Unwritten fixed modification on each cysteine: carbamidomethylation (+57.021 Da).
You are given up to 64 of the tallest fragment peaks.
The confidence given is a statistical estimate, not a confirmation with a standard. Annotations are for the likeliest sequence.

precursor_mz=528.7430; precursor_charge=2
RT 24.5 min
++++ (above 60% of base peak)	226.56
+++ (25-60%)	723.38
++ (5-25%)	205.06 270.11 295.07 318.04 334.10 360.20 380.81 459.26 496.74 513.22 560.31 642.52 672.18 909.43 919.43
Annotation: 205.06 [b2], 270.11 [b3-CH4SO], 334.10 [b3], 360.20 [y3], 459.26 [y4], 496.74 [parent-CH4SO++], 560.31 [y5], 723.38 [y6], 909.43 [y8]
Peptide call: M[+15.9949]GEYTVGQR
Estimated probability: 0.99
Next best: nothing close
PTMs: oxidation on M1; Theoretical neutral mass: 1055.4706 Da; Share of listed intensity explained: 46%; Bond coverage: 6 of 8; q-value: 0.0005; Protein's organism: Fervidobacterium gondwanense; Observed mass: 1055.471 Da; Order not shown by the fragments: G7-R9

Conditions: The origin of the sample is Fervidobacterium gondwanense DSM 13020. Sample details: strain: DSM 13020; genome: CP126501. Digest: trypsin. What were the spectra measured on? Orbitrap Exploris 480.